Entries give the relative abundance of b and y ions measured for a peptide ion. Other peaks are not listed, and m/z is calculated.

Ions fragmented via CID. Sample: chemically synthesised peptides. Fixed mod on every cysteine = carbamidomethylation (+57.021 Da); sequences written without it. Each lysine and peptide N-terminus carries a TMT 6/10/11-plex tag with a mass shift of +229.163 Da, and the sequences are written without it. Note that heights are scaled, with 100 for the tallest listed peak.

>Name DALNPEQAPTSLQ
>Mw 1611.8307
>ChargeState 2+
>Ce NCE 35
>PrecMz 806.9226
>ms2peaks
260.160, 3 y2
345.197, 7 b1
347.193, 2 y3
416.234, 3 b2
529.318, 12 b3
545.293, 56 y5
616.330, 38 y6
643.361, 52 b4
740.414, 2 b5
744.389, 8 y7
869.457, 10 b6
873.431, 1 y8
970.484, 45 y9
997.515, 59 b7
1068.552, 100 b8
1084.527, 12 y10
1197.611, 2 y11
1266.653, 5 b10
1268.648, 4 y12
1353.685, 7 b11
1466.769, 7 b12
//

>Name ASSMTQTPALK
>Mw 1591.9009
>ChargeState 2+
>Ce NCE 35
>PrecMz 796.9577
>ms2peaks
301.207, 8 b1
376.276, 34 y1
388.239, 8 b2
475.271, 14 b3
489.360, 17 y2
560.397, 5 y3
606.312, 19 b4
657.450, 100 y4
707.360, 18 b5
758.497, 31 y5
835.418, 32 b6
886.556, 11 y6
936.466, 58 b7
987.604, 22 y7
1033.519, 1 b8
1104.556, 12 b9
1118.644, 8 y8
1205.676, 8 y9
1217.640, 19 b10
1292.708, 13 y10
//

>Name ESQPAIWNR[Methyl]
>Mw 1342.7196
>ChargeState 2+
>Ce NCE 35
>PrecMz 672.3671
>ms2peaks
189.135, 2 y1
301.674, 4 y4²⁺
303.178, 3 y2
359.213, 44 b1
446.245, 25 b2
489.257, 15 y3
574.303, 98 b3
602.341, 7 y4
742.393, 43 b5
770.431, 100 y6
855.477, 93 b6
898.489, 14 y7
985.521, 61 y8
1041.557, 23 b7
1155.600, 31 b8
//

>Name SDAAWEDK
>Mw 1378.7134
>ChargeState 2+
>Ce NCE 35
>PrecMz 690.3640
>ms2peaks
317.202, 7 b1
376.276, 97 y1
432.229, 77 b2
474.753, 2 y6²⁺
491.303, 26 y2
503.266, 22 b3
574.303, 30 b4
620.345, 21 y3
760.383, 15 b5
806.425, 28 y4
877.462, 19 y5
889.425, 23 b6
948.499, 68 y6
1004.452, 100 b7
1063.526, 10 y7
//

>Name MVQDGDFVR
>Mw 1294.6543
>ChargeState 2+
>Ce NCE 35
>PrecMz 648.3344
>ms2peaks
274.187, 1 y2
361.211, 14 b1
421.256, 68 y3
460.279, 12 b2
536.283, 1 y4
588.338, 10 b3
593.304, 94 y5
703.365, 100 b4
708.331, 5 y6
760.386, 2 b5
836.390, 8 y7
875.413, 89 b6
935.458, 19 y8
1022.481, 19 b7
1121.550, 18 b8
//

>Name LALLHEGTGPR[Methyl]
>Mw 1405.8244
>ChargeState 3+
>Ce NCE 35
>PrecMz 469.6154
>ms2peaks
189.135, 2 y1
251.143, 1 y5²⁺
286.187, 3 y2
343.209, 9 y3
384.193, 32 y7²⁺
389.263, 54 b5²⁺
414.291, 5 b2
440.735, 6 y8²⁺
444.257, 10 y4
453.784, 74 b6²⁺
482.295, 11 b7²⁺
501.278, 73 y5
527.375, 29 b3
532.796, 3 y10²⁺
561.329, 3 b9²⁺
609.856, 2 b10²⁺
630.321, 75 y6
640.460, 100 b4
767.379, 8 y7
777.518, 2 b5
//

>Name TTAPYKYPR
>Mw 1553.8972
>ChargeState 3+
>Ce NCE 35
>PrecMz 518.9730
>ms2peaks
175.119, 6 y1
272.172, 6 y2
331.218, 6 b1
396.750, 2 y4²⁺
432.266, 8 b2
435.235, 5 y3
478.282, 2 y5²⁺
503.303, 27 b3
526.808, 18 y6²⁺
560.842, 58 b6²⁺
562.327, 15 y7²⁺
612.851, 17 y8²⁺
642.374, 100 b7²⁺
690.900, 20 b8²⁺
763.419, 3 b5
792.493, 2 y4
1052.609, 6 y6
//

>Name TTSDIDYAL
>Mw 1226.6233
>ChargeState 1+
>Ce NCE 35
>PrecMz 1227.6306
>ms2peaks
432.266, 2 b2
519.298, 2 b3
634.325, 41 b4
747.409, 13 b5
862.436, 100 b6
1025.499, 48 b7
1096.536, 59 b8
//